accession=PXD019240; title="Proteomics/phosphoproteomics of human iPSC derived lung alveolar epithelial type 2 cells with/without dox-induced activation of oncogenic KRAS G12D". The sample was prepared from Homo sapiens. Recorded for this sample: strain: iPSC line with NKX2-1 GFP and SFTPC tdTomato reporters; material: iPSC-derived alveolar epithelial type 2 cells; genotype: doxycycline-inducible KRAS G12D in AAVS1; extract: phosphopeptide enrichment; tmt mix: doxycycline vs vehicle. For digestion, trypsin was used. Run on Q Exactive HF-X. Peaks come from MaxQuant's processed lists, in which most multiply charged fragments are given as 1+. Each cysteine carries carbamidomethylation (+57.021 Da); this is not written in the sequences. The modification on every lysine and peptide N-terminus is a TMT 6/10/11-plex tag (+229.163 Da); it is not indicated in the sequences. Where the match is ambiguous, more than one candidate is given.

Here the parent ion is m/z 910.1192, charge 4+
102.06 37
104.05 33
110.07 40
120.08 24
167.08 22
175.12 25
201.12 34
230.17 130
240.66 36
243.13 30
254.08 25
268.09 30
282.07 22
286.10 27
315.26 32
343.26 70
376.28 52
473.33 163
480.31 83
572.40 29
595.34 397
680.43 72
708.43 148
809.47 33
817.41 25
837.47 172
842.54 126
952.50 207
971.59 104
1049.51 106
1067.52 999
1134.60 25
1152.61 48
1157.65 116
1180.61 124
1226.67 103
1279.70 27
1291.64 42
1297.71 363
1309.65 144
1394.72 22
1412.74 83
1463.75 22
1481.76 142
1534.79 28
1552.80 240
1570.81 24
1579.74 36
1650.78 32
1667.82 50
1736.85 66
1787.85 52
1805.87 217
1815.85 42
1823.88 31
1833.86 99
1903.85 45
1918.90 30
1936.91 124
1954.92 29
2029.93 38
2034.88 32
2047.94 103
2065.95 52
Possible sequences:
  IHDLEDDLEMS(ph)S(ph)DAS(ph)DAS(ph)GEEGGRVPK | 0.95
Elemental formula: C131[13C]8H227N35[15N]2O66P4S
Share of listed intensity explained: 70%
Cleavages seen: 15 of 26
Protein: General transcription factor IIF subunit 1 (GTF2F1, P35269)
Organism: Homo sapiens
Precursor neutral mass: 3636.448 Da
Assigned peaks:
376.28 y1
473.33 y2
572.40 y3
842.54 y6
971.59 y7
1157.65 y9
343.26 b1
480.31 b2
240.66 b2(2+)
595.34 b3
708.43 b4
837.47 b5
952.50 b6
1067.52 b7
1180.61 b8
1309.65 b9
1226.67 y10-98
1297.71 y11-98
1412.74 y12-98
1579.74 y13-98
1650.78 y14-98
1049.51 b7-18
1291.64 b9-18
315.26 a1
680.43 a4
809.47 a5
1152.61 a8
243.13 internal-LE
102.06 E immonium
104.05 M immonium
110.07 H immonium
230.17 intact tag